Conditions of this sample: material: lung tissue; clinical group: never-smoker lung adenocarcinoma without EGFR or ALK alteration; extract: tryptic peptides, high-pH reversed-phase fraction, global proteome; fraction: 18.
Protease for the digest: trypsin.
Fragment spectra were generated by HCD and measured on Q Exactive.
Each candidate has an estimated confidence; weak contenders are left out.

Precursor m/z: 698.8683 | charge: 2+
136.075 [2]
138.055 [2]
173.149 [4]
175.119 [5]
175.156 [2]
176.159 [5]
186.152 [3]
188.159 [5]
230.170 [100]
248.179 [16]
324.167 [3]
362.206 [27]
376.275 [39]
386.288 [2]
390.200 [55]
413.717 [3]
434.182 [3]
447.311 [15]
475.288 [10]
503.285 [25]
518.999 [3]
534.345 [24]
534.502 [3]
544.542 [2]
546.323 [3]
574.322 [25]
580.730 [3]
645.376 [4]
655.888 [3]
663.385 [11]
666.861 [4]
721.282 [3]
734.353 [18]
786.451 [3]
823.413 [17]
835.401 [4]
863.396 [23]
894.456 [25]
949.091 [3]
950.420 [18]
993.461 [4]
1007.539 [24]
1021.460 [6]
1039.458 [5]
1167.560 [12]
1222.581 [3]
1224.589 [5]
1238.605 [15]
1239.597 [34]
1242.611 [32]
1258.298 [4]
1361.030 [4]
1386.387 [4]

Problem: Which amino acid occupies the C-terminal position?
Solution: Residue: lysine (K).

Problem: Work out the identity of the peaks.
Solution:
y1 +K(tmt): 376.275
y2 +A: 447.311
y3 +S: 534.345
y4 +E: 663.385
y5 +C(cam): 823.413
y6 +A: 894.456
y7 +L: 1007.539
b1 +(tmt)-C(cam): 390.200
b2 +L: 503.285
b3 +A: 574.322
b4 +C(cam): 734.353
b5 +E: 863.396
b6 +S: 950.420
b7 +A: 1021.460
y4-H2O: 645.376
a1: 362.206
a2: 475.288
a3: 546.323
a5: 835.401
cleaved tag: 230.170

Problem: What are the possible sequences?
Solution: (tmt)-C(cam)LAC(cam)ESAK(tmt) [confident, 99%]

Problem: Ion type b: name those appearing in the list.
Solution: b1, b2, b3, b4, b5, b6 and b7.